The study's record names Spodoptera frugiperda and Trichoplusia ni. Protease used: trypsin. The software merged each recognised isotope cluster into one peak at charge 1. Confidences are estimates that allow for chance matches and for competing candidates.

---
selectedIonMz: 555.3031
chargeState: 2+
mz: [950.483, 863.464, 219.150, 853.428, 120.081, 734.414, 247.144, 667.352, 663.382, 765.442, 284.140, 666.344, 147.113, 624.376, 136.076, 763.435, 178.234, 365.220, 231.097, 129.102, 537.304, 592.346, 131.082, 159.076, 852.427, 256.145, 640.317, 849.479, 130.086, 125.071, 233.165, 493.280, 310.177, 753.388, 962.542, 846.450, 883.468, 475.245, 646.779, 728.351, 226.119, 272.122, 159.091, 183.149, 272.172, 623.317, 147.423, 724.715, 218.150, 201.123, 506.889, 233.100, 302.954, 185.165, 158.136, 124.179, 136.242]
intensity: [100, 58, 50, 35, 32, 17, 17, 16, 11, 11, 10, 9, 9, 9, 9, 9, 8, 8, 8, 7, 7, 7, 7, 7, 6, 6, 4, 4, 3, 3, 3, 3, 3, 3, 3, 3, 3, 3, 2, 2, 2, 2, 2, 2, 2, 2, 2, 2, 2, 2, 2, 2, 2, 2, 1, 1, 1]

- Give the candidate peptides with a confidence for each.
  FVEAAVQFAK
Conf.: 0.99

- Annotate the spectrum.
  y1+ at 147.113, y2+ at 218.150, y3+ at 365.220, y4+ at 493.280, y5+ at 592.346, y6+ at 663.382, y7+ at 734.414, y8+ at 863.464, y9+ at 962.542, b2+ at 247.144, y1-H2O+ at 129.102, y1-NH3+ at 130.086, y2-NH3+ at 201.123, y8-NH3+ at 846.450, b7-NH3+ at 728.351, a2+ at 219.150, imm(F) at 120.081